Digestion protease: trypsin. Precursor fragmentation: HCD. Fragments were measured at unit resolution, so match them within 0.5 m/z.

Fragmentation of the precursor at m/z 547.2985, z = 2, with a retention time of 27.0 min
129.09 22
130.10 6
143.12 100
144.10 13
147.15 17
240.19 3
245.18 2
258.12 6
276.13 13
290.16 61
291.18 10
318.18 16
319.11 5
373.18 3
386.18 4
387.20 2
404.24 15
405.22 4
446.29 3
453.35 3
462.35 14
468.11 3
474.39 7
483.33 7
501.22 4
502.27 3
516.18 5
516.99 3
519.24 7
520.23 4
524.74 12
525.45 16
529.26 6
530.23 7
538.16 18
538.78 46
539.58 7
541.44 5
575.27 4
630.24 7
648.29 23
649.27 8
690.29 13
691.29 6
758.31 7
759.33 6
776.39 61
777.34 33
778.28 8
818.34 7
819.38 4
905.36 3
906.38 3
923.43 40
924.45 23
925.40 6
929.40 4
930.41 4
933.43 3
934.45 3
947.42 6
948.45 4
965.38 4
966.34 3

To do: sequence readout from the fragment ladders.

The precursor m/z of 547.2985 at charge 2+ translates to a neutral mass of 1092.582 Da.

y ladder from the C-terminus, baseline water + proton = 19.018:
y1 147.15: +128.13 = K/Q
y2 276.13: +128.98 = E
y3 404.24: +128.11 = K/Q
y4 519.24: +115.00 = D
y5 648.29: +129.05 = E
y6 776.39: +128.10 = K/Q
y7 923.43: +147.04 = F
End of the y ladder to MH+: 170.16 = L/I with the terminal +57.02

b series, read from the N-terminus, beginning at a proton (1.007):
b2 318.18: +317.17 = maybe M + W; order not shown
b3 446.29: +128.11 = K/Q
b4 575.27: +128.98 = E
b5 690.29: +115.02 = D
b6 818.34: +128.05 = K/Q
b7 947.42: +129.08 = E
Step from the final b ion to the whole peptide (MH+ - H2O): 128.16 = K/Q

The matched peptide reads (+57.02)-IFKEDKEK and has a calculated mass of 1092.582 Da. Note that the steps do not separate L from I or K from Q.

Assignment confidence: probable, 85%
Peak identities: y1 at 147.15, y2 at 276.13, y3 at 404.24, y4 at 519.24, y5 at 648.29, y6 at 776.39, y7 at 923.43, y7++ at 462.35, b2 at 318.18, b3 at 446.29, b4 at 575.27, b5 at 690.29, b6 at 818.34, b7 at 947.42, y1-H2O at 129.09, y2-H2O at 258.12, y3-H2O at 386.18, y4-H2O at 501.22, y5-H2O at 630.24, y6-H2O at 758.31, y7-H2O at 905.36, y7-NH3 at 906.38, b7-H2O at 929.40, a1 at 143.12, a2 at 290.16, p-H2O++ at 538.16, y3 isotope at 405.22, y5 isotope at 649.27, b5 isotope at 691.29, y6 isotope at 777.34, b6 isotope at 819.38, y7 isotope at 924.45